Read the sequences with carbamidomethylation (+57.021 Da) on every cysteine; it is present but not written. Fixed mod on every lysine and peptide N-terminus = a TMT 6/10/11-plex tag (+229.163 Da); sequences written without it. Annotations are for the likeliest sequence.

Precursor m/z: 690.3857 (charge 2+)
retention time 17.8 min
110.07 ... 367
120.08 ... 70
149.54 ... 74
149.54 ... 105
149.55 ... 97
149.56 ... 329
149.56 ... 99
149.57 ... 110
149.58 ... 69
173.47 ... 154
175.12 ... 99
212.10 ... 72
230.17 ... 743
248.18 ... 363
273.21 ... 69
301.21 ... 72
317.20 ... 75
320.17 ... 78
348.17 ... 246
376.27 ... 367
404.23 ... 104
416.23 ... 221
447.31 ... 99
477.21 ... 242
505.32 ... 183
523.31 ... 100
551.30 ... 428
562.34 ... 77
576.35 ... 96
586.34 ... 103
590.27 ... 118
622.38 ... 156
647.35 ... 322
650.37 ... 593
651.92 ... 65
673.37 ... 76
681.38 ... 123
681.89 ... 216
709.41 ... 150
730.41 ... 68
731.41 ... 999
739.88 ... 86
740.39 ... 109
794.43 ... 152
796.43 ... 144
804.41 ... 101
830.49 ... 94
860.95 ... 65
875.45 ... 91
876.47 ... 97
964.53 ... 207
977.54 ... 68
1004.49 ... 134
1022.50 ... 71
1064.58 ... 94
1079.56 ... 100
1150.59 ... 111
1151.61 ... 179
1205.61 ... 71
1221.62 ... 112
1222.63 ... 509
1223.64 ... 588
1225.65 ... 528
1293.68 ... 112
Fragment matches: 230.17 = intact tag; 376.27 = y_1; 416.23 = b_2; 964.53 = y_7; 505.32 = y_2; 794.43 = y_5; 1004.49 = b_8; 681.38 = precursor-H2O^2+; 586.34 = b_4; 804.41 = b_6; 1079.56 = y_8; 576.35 = y_3; 875.45 = b_7; 673.37 = b_5; 301.21 = b_1; 273.21 = a_1
Best candidate: ADGLSMAEK
Estimated confidence: 99%
Modified residues: only the fixed ones
Elemental formula: C53[13C]8H104N12[15N]2O19S
Cleavages seen: 7 of 8
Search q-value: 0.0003
Protein: DNA topoisomerase I (CTHT_0057730, G0SCM2)
Protein positions: 657-665
Residues the ladder does not order: G3-L4

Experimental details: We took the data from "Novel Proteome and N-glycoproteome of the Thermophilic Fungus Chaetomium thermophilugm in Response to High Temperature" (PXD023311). The sample under study is from Thermochaetoides thermophila. Experimental condition: strain: CGMCC 3.17990; material: mycelium; medium: CCM medium; time: 3 days growth; temperature: 30, 50 and 55 °C mixed in one TMT set; fraction: 13. Protease used: trypsin. Acquired on Q Exactive Plus with HCD.